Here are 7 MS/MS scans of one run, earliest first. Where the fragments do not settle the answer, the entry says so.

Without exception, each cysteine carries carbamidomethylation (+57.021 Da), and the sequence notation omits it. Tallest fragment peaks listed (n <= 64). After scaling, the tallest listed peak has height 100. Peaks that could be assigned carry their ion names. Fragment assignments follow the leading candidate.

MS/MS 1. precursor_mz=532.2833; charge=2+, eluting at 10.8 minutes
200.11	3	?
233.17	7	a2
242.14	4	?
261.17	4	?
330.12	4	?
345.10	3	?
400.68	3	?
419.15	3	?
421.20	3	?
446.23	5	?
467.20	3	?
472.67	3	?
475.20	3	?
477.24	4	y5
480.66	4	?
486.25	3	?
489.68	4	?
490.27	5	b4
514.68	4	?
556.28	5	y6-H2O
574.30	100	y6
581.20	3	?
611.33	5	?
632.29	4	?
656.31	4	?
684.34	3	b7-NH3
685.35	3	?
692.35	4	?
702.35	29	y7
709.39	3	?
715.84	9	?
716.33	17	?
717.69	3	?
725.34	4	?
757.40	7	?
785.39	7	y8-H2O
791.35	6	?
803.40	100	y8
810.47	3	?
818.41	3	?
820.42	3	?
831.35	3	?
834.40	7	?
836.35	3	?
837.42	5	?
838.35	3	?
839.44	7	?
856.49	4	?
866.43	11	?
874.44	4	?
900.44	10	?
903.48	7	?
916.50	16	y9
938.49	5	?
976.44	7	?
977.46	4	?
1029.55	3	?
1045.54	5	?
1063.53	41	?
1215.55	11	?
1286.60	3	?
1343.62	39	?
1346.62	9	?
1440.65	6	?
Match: FITQPGGSTR (fairly high)
Modified residues: none; Formula: C46H74N14O15; Calculated monoisotopic mass: 1062.5458 Da; Share of listed intensity explained: 45%; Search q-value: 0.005

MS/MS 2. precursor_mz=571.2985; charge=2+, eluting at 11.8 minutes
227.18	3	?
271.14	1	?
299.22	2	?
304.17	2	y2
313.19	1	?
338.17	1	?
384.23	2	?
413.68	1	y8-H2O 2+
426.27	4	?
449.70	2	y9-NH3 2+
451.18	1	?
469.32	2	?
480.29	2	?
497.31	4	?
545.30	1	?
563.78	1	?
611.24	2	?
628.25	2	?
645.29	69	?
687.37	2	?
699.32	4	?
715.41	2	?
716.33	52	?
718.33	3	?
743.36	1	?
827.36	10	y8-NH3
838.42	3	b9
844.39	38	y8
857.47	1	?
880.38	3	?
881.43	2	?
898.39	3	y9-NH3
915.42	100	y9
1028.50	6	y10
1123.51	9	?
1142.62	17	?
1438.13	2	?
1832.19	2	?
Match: LLAEDPGAAER (low)

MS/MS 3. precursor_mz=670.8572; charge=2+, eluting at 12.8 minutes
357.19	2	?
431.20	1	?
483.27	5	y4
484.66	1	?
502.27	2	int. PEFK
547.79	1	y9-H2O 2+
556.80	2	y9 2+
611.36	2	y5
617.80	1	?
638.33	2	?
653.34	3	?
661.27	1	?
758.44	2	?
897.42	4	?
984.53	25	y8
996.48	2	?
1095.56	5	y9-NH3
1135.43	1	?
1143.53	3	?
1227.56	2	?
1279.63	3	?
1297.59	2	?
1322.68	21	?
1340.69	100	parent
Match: EVQPEFKPPNR (fairly high)
Modified residues: none; Formula: C60H93N17O18; Calculated monoisotopic mass: 1339.6884 Da; Share of listed intensity explained: 74%; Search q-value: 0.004

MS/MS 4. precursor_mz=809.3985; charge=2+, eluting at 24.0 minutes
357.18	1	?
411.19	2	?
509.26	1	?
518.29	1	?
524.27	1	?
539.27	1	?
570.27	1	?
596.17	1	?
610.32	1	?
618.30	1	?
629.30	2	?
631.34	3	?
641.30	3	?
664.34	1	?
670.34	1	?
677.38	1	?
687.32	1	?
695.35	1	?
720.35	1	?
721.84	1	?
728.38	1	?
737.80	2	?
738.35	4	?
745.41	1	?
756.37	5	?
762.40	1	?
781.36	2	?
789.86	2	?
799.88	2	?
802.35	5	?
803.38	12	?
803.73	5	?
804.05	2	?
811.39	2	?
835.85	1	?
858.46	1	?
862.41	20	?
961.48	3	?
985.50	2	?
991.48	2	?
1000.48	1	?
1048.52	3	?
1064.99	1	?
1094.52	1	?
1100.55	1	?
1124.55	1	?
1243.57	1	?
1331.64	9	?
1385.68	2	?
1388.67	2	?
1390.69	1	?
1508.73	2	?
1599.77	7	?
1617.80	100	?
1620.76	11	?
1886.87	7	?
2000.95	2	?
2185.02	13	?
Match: no confident match

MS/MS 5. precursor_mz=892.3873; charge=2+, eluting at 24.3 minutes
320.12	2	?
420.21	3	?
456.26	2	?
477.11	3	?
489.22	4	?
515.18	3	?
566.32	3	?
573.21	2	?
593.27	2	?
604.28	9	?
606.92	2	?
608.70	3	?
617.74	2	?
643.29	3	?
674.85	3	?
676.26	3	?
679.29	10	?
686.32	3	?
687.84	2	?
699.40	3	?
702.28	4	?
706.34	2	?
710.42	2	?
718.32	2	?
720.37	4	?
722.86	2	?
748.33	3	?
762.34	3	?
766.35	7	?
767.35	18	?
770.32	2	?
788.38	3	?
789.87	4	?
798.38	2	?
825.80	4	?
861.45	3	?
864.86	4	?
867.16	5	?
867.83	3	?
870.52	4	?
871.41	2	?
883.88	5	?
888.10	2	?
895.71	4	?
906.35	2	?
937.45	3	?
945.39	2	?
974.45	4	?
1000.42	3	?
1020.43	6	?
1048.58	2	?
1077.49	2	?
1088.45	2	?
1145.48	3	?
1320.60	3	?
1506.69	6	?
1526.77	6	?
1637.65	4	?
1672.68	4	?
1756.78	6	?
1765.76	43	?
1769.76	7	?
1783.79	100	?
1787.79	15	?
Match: no confident match

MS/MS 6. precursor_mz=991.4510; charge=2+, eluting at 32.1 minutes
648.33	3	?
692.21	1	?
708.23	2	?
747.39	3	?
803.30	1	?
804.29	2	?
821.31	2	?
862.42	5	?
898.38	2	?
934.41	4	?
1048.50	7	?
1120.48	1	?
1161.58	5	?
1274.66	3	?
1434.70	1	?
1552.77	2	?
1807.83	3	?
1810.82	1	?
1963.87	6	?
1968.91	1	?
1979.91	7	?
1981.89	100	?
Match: no peptide assigned

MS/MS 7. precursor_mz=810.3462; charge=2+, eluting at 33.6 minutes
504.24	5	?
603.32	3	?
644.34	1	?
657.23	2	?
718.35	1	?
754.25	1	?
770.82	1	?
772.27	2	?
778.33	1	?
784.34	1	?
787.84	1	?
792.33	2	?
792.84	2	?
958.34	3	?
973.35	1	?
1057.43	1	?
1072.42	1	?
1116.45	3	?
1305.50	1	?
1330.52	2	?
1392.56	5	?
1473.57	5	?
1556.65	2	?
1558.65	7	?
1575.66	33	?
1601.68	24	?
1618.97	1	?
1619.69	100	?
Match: not identified

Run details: The analysed material came from Phytophthora nicotianae. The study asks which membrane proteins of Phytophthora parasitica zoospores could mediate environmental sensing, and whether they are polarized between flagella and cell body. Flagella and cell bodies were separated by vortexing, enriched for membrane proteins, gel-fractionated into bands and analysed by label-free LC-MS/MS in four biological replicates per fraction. Sample details: material: zoospore flagella membrane fraction; time: zoospore stage; medium: V8 liquid medium, then 2% water agar for 7 days, zoospores released in water; extract: membrane-enriched (Mem-PER), SDS-PAGE gel band in-gel tryptic digest. Enzymatic digestion was performed using trypsin. Which instrument? timsTOF Pro.